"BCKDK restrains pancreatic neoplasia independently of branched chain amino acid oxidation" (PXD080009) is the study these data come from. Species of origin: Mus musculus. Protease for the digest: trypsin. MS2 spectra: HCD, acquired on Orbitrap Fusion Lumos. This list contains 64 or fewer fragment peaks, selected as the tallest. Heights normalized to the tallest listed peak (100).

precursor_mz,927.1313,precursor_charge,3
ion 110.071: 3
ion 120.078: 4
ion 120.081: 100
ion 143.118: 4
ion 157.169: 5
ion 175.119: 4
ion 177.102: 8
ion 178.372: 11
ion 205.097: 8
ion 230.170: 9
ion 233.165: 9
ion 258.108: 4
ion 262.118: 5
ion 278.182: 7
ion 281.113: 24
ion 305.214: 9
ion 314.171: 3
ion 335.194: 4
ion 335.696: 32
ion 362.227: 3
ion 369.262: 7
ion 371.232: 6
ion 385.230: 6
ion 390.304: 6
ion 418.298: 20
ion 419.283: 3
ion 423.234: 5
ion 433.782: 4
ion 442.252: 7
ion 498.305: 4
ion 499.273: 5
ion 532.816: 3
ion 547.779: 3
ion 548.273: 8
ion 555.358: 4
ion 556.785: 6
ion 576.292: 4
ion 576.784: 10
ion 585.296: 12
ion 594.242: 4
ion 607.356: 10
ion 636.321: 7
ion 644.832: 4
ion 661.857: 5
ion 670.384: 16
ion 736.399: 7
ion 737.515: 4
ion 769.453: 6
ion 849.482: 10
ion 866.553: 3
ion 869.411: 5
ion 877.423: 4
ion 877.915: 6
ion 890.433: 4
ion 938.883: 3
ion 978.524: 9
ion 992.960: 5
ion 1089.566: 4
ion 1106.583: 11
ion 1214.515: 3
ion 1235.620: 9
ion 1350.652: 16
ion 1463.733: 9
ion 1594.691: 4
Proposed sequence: [+304.2071]-LHDVNNDGFLDEQELEALFTR [99%]
Modified residues: a TMTpro tag on the N-terminus
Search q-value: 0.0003
Taxon: Mus musculus
Peak identities: y1 +R at 175.119, y3 +FT at 423.234, y5 +AL at 607.356, y6 +E at 736.399, y7 +L at 849.482, y8 +E at 978.524, y9 +Q at 1106.583, y10 +E at 1235.620, y11 +D at 1350.652, y12 +L at 1463.733, b1 +[+304.2071]-L at 418.298, b2 +H at 555.358, b2++ at 278.182, b3 +D at 670.384, b3++ at 335.696, b4 +V at 769.453, b4++ at 385.230, b5++ +N at 442.252, b6++ +N at 499.273, b7++ +D at 556.785, b8++ +G at 585.296, y9-NH3 at 1089.566, b7-H2O++ at 547.779, b7-NH3++ at 548.273, b8-H2O++ at 576.292, b8-NH3++ at 576.784, a1 at 390.304, internal-GF-CO at 177.102, internal-GF at 205.097, internal-EQ at 258.108, internal-LEA at 314.171, imm(H) at 110.071, imm(F) at 120.081, cleaved tag at 305.214